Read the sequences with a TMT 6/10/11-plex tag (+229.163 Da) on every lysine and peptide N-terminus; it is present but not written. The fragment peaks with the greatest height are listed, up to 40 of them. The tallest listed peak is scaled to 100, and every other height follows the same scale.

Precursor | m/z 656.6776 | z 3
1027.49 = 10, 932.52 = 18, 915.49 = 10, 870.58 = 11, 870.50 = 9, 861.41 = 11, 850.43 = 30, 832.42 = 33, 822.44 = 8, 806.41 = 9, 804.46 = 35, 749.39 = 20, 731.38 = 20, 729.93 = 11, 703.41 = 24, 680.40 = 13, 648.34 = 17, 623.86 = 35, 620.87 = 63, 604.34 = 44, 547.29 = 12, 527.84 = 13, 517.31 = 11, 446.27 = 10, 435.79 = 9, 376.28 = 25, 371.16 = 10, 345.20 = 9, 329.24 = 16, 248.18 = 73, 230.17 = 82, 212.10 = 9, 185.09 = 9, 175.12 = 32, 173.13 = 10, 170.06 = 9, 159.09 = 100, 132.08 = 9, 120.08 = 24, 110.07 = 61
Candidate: DTTTTTWQTVSATVAR (firm, 99%)
Mods: only the fixed ones; Formula: C81[13C]4H139N22[15N]O30; Mass error: -2.7 ppm; Share of listed intensity explained: 53%; Backbone bonds with an ion: 12 of 15; Protein: Titin (TTN, A0A5F5PKC5); Location: 25336-25351; Observed mass: 1967.011 Da
Peaks accounted for:
175.12 → y(1)
446.27 → y(4)
517.31 → y(5)
604.34 → y(6)
703.41 → y(7)
804.46 → y(8)
932.52 → y(9)
345.20 → b(1)
547.29 → b(3)
648.34 → b(4)
749.39 → b(5)
850.43 → b(6)
915.49 → y(9)-17
731.38 → b(5)-18
832.42 → b(6)-18
822.44 → a(6)
159.09 → Imm-W
230.17 → whole tag

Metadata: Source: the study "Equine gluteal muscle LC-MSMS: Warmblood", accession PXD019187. The sample derives from Equus caballus. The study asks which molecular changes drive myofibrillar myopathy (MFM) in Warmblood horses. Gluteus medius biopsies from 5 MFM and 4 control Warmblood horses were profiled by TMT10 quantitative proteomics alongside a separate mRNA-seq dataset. Experimental condition: strain: Warmblood; material: gluteus medius muscle; mixed groups: myofibrillar myopathy and control horses in one TMT10 set; extract: RIPA buffer protein extract, tryptic peptides. Enzymatic digestion was performed using trypsin. Acquisition was done on Q Exactive HF.